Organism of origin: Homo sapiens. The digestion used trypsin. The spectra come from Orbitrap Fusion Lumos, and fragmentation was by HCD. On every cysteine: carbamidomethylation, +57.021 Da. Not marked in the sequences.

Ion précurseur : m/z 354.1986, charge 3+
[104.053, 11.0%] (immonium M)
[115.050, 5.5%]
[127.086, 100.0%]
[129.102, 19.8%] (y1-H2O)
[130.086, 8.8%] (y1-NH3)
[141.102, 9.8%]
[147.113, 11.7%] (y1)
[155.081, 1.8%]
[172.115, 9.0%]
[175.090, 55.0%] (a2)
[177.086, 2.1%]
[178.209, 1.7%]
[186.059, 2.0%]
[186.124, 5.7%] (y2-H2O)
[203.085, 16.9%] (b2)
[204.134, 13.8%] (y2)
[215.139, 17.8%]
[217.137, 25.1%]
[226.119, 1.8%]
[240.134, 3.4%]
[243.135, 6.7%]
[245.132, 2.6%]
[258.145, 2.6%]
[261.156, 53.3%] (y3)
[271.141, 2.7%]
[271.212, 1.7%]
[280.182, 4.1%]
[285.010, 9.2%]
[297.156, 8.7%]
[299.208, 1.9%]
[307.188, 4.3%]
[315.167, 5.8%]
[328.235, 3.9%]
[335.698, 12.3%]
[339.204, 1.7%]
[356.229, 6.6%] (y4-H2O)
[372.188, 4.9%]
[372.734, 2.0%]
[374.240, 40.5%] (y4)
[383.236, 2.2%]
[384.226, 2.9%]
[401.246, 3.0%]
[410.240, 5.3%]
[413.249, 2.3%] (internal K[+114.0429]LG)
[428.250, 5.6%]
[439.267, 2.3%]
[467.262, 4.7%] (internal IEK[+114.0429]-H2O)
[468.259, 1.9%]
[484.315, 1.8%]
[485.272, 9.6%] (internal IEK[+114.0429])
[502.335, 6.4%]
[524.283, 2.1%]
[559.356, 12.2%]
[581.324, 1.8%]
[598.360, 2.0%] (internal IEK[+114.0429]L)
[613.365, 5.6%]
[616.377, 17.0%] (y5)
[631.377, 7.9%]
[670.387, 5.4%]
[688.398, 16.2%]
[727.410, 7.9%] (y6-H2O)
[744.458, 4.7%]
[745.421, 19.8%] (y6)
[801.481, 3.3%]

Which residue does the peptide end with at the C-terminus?
K = lysine.

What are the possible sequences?
AMIEK[+114.0429]LGGK (confidence 99%)

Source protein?
Poly [ADP-ribose] polymerase 1 (PARP1, P09874), residues 410 to 418.

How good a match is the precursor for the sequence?
A theoretical m/z of 354.1988 puts the error at -0.7 ppm.

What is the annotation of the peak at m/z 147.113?
m/z 147.113 is assigned as y1, that is, the last residue (K), charge 1+.